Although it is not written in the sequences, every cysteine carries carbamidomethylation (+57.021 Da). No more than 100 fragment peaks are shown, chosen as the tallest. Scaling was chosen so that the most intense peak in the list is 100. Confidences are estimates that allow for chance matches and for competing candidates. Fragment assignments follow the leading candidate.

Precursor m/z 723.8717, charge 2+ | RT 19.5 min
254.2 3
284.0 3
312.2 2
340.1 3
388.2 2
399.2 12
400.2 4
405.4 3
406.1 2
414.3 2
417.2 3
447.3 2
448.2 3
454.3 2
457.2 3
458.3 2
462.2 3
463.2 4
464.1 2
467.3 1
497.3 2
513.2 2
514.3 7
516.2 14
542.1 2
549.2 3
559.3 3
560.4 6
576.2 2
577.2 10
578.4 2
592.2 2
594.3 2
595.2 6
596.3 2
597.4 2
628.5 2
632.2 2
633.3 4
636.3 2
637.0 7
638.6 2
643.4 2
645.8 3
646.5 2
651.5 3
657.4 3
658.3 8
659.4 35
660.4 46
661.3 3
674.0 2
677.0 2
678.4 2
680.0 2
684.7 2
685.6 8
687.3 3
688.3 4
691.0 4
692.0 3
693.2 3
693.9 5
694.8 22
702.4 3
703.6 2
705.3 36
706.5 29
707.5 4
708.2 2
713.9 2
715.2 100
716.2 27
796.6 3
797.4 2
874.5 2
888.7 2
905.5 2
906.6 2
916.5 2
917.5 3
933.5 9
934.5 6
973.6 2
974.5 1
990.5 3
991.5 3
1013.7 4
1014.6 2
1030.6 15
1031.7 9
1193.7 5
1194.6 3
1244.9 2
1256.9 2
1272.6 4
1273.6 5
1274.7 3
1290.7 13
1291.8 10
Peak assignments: 457.2 -> y4, 1030.6 -> y10, 516.2 -> y10²⁺, 1290.7 -> y12, 645.8 -> y12²⁺, 254.2 -> b2, 417.2 -> b3, 990.5 -> b9, 633.3 -> y6-H2O, 1273.6 -> y12-NH3, 399.2 -> b3-H2O, 905.5 -> a8, 933.5 -> y9 or b8, 715.2 -> prec-H2O²⁺, 1031.7 -> y10 iso1, 1274.7 -> y12-NH3 iso1, 1291.8 -> y12 iso1
Rank 1: RPYPPGQHGPGQR
Probability: 98%
Chemical formula: C63H95N23O17 | Mass error: +0.8 ppm | Matched intensity: 33% | Bond coverage: 4 of 12 | Observed mass: 1445.729 Da | Residues the ladder does not order: P4-G9, P10-R13

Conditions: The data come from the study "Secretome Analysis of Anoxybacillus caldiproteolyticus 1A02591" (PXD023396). The origin of the sample is Thermaerobacillus caldiproteolyticus. Experimental condition: strain: 1A02591; material: culture supernatant (secretome); medium: casein medium (0.3% casein, 0.2% yeast extract, artificial seawater, pH 7.5); time: 12 h growth at 55°C; extract: TCA/acetone precipitated proteins, trypsin digest; genome: JAEILW000000000. Digested with trypsin. The spectra come from LTQ Orbitrap Elite, and fragmentation was by CID. MS2 resolution: low (0.5 m/z tolerance).